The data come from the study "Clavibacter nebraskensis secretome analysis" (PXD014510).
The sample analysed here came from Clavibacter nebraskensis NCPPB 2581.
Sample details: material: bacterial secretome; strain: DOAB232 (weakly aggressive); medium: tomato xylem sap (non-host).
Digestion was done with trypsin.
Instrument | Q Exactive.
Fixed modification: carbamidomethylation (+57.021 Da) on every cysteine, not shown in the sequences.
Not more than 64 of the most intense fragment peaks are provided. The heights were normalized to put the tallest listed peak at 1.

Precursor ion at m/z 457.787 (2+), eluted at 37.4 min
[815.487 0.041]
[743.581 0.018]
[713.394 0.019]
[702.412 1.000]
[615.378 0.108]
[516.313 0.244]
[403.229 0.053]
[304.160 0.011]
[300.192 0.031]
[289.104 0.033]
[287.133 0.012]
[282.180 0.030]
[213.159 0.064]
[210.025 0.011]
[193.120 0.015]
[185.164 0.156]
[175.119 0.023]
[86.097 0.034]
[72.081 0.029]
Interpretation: VLSVLVER (prob. 99%)
Modified residues: none; Monoisotopic mass: 913.5597 Da; Backbone bonds with an ion: 6 of 7; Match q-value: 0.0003; Species: Clavibacter nebraskensis; Residues the ladder does not order: V1-L2
Peak assignments:
72.08	immonium V
86.10	immonium L/I
175.12	y1
185.16	a2
213.16	b2
282.18	b3-H2O
287.13	y2-NH3
300.19	b3
304.16	y2
403.23	y3
516.31	y4
615.38	y5
702.41	y6